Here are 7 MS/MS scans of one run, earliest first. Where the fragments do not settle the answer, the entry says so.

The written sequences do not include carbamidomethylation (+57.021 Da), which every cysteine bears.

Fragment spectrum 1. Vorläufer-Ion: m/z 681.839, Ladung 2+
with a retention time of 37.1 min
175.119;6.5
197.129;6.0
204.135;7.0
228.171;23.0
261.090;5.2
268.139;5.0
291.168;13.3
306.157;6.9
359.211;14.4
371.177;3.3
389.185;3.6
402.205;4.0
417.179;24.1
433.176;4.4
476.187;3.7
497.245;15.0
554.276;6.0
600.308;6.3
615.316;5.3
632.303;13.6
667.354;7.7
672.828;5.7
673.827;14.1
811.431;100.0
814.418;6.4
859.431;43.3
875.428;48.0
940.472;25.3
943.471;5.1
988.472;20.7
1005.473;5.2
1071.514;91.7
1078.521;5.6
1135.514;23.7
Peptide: QRPN(deam)GIFEESGK
Confidence in the match: 85%
Could also be: VKM(ox)EPVVEEMR (prob. 10%)
Chemical formula: C58H91N17O21
Bonds covered: 8 of 11
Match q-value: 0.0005
Measured neutral mass: 1361.663 Da
What each peak is (top candidate):
204.135 y(2)+
291.168 y(3)+
1078.521 y(10)+
497.245 b(4)+
554.276 b(5)+
667.354 b(6)+
814.418 b(7)+
943.471 b(8)+
402.205 y(4)-H2O+
268.139 b(2)-NH3+
672.828 parent-H2O++

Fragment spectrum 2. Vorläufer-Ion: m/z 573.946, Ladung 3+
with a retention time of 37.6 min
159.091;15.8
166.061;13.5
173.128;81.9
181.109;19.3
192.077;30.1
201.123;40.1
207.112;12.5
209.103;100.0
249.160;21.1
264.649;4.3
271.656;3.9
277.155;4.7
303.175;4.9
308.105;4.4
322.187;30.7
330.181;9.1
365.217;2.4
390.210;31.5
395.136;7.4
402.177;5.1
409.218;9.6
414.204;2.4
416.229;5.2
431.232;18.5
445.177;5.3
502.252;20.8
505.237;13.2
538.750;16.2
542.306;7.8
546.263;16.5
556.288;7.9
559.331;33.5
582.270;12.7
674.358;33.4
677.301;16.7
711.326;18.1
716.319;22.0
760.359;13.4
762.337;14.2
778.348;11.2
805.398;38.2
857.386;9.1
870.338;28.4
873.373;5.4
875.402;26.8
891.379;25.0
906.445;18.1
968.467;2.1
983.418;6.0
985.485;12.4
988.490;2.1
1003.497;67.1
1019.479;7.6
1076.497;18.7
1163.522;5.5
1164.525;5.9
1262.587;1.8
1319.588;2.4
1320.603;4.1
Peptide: TVVTGWGKEEQN(deam)SQR
Confidence in the match: 98%
Could also be: nothing close
Chemical formula: C72H114N22O27
Bonds covered: 10 of 14
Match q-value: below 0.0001
Measured neutral mass: 1718.816 Da
What each peak is:
303.175 y(2)+
390.210 y(3)+
505.237 y(4)+
762.337 y(6)+
891.379 y(7)+
1019.479 y(8)+
1076.497 y(9)+
538.750 y(9)++
1262.587 y(10)+
1319.588 y(11)+
760.359 y(13)++
201.123 b(2)+
873.373 y(7)-H2O+
173.128 a(2)+
402.177 int. TGWG
159.091 imm. W
Likely interfering peptide: AHISFCPTMDQQRK (3+, m/z 573.61): b(2)+ 209.103, b(3)+ 322.187, b(4)+ 409.218, b(5)+ 556.288, y(4)+ 559.331, y(5)+ 674.358, b(6)+ 716.319, y(6)+ 805.398, y(7)+ 906.445, y(8)+ 1003.497, y(9)+ 1163.522

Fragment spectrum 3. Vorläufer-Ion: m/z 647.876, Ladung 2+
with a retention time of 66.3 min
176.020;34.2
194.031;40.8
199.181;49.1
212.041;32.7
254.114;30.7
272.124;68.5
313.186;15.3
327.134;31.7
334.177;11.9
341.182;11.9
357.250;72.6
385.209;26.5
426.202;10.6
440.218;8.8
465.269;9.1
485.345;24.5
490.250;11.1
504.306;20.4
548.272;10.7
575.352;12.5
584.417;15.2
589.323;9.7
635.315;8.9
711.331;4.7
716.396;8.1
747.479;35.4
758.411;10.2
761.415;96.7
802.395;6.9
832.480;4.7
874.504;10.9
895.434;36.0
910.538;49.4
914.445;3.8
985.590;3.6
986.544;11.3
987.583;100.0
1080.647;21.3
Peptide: (+26)-TSGLYYVKPLK
Confidence in the match: 85%
Could also be: nothing close
Bonds covered: 7 of 10
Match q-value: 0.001
Measured neutral mass: 1293.737 Da
What each peak is:
357.250 y(3)+
485.345 y(4)+
584.417 y(5)+
747.479 y(6)+
910.538 y(7)+
1080.647 y(9)+
272.124 b(3)+
385.209 b(4)+
548.272 b(5)+
711.331 b(6)+
254.114 b(3)-H2O+
334.177 int. GLY
426.202 int. YYV
440.218 int. LYY

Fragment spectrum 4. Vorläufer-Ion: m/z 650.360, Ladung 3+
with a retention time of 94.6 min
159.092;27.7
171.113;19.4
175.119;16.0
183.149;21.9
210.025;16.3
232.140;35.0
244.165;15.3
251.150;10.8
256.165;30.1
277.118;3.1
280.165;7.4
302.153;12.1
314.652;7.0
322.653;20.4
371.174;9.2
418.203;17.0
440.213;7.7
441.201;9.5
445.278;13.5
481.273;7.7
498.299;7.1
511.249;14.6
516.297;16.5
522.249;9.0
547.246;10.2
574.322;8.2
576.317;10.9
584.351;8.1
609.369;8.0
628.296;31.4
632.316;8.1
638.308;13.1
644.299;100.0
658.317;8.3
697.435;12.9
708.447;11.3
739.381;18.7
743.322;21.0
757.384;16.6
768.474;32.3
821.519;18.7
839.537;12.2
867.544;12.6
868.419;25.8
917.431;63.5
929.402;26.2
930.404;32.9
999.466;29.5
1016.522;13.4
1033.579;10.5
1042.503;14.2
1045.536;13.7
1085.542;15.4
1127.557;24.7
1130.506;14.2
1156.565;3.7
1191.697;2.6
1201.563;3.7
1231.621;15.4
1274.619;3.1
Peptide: VKLGPNVLPICLPEADGR isolated at M+1
Confidence in the match: 99%
Could also be: nothing close
Chemical formula: C86H146N24O25S
Bonds covered: 9 of 17
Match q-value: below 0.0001
Measured neutral mass: 1948.058 Da (M+1 peak)
What each peak is:
175.119 y(1)+
232.140 y(2)+
418.203 y(4)+
547.246 y(5)+
644.299 y(6)+
322.653 y(6)++
757.384 y(7)+
1127.557 y(10)+
609.369 b(6)+
708.447 b(7)+
821.519 b(8)+
1191.697 b(11)+
739.381 y(7)-H2O+
371.174 int. PIC

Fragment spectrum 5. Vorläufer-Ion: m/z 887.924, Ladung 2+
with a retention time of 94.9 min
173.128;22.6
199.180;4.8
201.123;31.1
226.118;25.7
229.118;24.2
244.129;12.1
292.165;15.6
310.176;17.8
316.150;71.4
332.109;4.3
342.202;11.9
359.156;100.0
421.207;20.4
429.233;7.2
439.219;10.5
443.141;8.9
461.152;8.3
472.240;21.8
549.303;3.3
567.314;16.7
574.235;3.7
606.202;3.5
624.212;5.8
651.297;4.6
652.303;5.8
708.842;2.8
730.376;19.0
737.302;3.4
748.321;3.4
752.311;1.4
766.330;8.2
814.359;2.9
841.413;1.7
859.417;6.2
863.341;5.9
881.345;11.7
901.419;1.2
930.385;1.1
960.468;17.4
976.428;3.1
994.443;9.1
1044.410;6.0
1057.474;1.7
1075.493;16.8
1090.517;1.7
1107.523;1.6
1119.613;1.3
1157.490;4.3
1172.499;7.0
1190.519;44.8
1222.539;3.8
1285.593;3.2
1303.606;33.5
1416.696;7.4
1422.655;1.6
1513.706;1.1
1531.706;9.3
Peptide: (carb)-SIDLLDDTEYKEYK
Confidence in the match: 90%
Could also be: nothing close
Chemical formula: C78H119N17O30
Bonds covered: 11 of 13
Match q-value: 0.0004
Measured neutral mass: 1773.833 Da
What each peak is:
310.176 y(2)+
439.219 y(3)+
567.314 y(4)+
730.376 y(5)+
859.417 y(6)+
960.468 y(7)+
1075.493 y(8)+
1190.519 y(9)+
1303.606 y(10)+
652.303 y(10)++
1416.696 y(11)+
708.842 y(11)++
1531.706 y(12)+
244.129 b(2)+
359.156 b(3)+
472.240 b(4)+
292.165 y(2)-H2O+
421.207 y(3)-H2O+
549.303 y(4)-H2O+
841.413 y(6)-H2O+
1057.474 y(8)-H2O+
1172.499 y(9)-H2O+
1285.593 y(10)-H2O+
1513.706 y(12)-H2O+
226.118 b(2)-H2O+
201.123 int. ID-CO
229.118 int. ID
332.109 int. DDT
342.202 int. IDL
461.152 int. DDTE

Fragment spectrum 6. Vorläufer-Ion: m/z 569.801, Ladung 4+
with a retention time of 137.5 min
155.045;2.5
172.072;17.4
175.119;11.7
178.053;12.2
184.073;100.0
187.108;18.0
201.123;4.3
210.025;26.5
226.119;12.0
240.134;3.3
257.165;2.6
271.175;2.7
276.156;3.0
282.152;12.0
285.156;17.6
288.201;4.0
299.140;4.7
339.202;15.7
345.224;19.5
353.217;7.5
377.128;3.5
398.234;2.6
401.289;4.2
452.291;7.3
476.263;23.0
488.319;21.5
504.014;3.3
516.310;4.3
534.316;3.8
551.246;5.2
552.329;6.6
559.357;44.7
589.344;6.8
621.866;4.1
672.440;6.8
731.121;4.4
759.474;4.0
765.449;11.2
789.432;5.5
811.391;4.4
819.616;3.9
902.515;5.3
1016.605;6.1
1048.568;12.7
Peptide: GNLLADTIDNSISSDSLASLIR isolated at M+1
Confidence in the match: 95%
Could also be: nothing close
Chemical formula: C95H163N27O37
Bonds covered: 10 of 21
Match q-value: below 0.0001
Measured neutral mass: 2275.175 Da (M+1 peak)
What each peak is:
175.119 y(1)+
288.201 y(2)+
401.289 y(3)+
488.319 y(4)+
559.357 y(5)+
672.440 y(6)+
759.474 y(7)+
1048.568 y(10)+
172.072 b(2)+
285.156 b(3)+
271.175 y(2)-NH3+
155.045 b(2)-NH3+
377.128 int. SSDS

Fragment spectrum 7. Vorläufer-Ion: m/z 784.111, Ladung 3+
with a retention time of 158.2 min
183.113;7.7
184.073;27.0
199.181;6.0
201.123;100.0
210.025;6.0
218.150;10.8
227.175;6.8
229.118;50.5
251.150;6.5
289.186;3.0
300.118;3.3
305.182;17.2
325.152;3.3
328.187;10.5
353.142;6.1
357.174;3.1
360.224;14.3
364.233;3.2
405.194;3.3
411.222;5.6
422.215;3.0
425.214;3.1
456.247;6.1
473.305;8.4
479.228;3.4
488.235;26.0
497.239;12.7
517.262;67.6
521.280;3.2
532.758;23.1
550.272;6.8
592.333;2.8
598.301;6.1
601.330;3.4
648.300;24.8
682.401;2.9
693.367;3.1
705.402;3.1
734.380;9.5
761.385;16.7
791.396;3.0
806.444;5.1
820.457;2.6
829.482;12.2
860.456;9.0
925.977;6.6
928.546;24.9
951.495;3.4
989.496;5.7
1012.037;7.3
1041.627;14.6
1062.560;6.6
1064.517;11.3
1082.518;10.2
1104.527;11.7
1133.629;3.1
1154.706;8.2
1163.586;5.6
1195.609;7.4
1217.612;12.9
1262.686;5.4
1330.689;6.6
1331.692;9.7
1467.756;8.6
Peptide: DIVTSN(deam)GVIHLIDKVLIPDSAK isolated at M+2
Confidence in the match: 55%
Could also be: nothing close
Measured neutral mass: 2349.311 Da (M+2 peak)
What each peak is:
218.150 y(2)+
305.182 y(3)+
517.262 y(5)+
229.118 b(2)+
328.187 b(3)+
411.222 b(4)-H2O+
201.123 a(2)+
300.118 int. PDS
364.233 int. IHL

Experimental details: The sample was sourced from Salmo salar. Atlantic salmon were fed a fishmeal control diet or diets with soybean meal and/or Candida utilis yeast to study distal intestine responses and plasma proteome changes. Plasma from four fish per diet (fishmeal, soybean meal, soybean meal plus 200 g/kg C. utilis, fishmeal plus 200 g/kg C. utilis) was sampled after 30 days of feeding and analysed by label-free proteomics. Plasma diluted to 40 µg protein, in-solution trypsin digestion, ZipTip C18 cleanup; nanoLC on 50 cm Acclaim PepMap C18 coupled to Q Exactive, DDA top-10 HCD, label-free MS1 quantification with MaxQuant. Conditions of this sample: material: blood plasma. Enzymatic digestion was performed using trypsin. Note that the instrument was Q Exactive.